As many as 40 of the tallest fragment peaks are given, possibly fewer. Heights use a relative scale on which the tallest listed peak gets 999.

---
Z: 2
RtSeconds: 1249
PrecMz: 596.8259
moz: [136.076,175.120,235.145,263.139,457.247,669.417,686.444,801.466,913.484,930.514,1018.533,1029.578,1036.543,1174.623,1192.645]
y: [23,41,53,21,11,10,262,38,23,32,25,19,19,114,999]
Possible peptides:
- YVEDGKGIRR (prob. 99%)
Formula: C51H85N17O16
Monoisotopic mass: 1191.6360 Da
Explained intensity: 92%
Bonds covered: 5 of 9
Protein match: FERM domain-containing protein 8 (FRMD8, Q9BZ67)
Protein's organism: Homo sapiens
Observed mass: 1191.637 Da
Annotated peaks: 175.120 is y1 | 686.444 is y6 | 801.466 is y7 | 930.514 is y8 | 1029.578 is y9 | 263.139 is b2 | 1018.533 is b9 | 669.417 is y6-NH3 | 913.484 is y8-NH3 | 457.247 is y8-NH3 2+ | 235.145 is a2 | 1192.645 is prec | 136.076 is imm(Y)

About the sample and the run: Material from Homo sapiens was analysed. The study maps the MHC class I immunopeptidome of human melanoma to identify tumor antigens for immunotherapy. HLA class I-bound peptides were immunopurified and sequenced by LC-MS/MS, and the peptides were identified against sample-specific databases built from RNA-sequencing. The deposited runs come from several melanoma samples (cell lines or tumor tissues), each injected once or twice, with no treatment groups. Conditions of this sample: extract: MHC class I immunoprecipitated peptides. Keep in mind that nobody digested this sample with a protease before measuring it. Instrument | orbitrap.